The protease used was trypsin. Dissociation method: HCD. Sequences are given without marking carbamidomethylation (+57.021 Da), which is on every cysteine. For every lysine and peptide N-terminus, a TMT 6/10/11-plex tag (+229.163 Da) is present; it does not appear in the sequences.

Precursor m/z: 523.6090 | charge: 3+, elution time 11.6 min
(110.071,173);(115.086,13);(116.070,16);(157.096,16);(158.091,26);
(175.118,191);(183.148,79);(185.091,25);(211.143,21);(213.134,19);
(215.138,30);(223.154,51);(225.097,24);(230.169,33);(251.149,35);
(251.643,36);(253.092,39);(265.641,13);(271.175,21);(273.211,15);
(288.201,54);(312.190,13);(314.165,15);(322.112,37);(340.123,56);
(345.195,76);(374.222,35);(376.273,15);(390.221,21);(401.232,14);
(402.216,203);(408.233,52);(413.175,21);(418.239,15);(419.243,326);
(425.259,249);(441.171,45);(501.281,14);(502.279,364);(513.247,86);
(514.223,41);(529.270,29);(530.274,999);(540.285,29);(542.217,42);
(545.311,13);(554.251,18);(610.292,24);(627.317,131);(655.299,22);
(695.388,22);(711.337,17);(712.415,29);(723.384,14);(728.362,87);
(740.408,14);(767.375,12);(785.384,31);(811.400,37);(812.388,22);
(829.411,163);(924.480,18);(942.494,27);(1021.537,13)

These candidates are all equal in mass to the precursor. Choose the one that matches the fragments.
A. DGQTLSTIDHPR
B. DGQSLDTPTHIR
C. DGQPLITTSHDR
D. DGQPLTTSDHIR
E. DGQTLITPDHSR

Best fit: D
Series b and y, matched ions: 4 for A, 8 for B, 7 for C, 13 for D and 4 for E.

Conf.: firm
Identified fragments: imm. H at 110.071, y1-NH3 at 158.091, y1 at 175.118, PL-CO internal at 183.148, PL internal at 211.143, y3^2 at 213.134, LT internal at 215.138, HI-CO internal at 223.154, DH-CO internal at 225.097, tag ion at 230.169, HI internal at 251.149, DH internal at 253.092, y2-NH3 at 271.175, y2 at 288.201, PLT internal at 312.190, y5^2 at 314.165, SDH-H2O internal at 322.112, SDH internal at 340.123, b1 at 345.195, a2 at 374.222, b2 at 402.216, y3-NH3 at 408.233, y3 at 425.259, TSDH internal at 441.171, a3 at 502.279, b3-NH3 at 513.247, b3 at 530.274, y4 at 540.285, y5 at 627.317, y6-NH3 at 711.337, a5 at 712.415, b5-NH3 at 723.384, y6 at 728.362, b5 at 740.408, y7-H2O at 811.400, y7-NH3 at 812.388, y7 at 829.411, y8-H2O at 924.480, y9-H2O at 1021.537